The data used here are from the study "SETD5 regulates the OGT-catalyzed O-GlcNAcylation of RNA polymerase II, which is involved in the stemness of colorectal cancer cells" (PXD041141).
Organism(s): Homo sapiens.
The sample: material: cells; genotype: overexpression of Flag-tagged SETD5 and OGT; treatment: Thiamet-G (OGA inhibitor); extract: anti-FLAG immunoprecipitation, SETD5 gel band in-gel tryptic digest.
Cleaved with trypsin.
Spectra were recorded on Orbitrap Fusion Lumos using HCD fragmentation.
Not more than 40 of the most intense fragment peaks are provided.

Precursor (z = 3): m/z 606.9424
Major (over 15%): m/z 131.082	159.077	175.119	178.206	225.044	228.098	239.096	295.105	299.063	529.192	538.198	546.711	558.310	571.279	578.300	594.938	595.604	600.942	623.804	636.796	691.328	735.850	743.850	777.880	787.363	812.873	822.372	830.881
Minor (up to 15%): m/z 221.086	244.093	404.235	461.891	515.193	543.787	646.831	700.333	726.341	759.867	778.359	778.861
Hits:
1. GTSSSH[+15.9949]C[+57.0215]RPQENISSR (40%)
2. something else (60%)
Annotation:
131.082  a2
159.077  b2
175.119  y1
228.098  b3-H2O
244.093  int. EN
543.787  y9^2+
600.942  prec-H2O^3+
623.804  y10^2+
691.328  y11-H2O^2+
700.333  y11^2+
743.850  y12^2+
778.359  y13-H2O^2+
778.861  y13-H2O^2+ 13C
787.363  y13^2+
822.372  y14-NH3^2+
830.881  y14^2+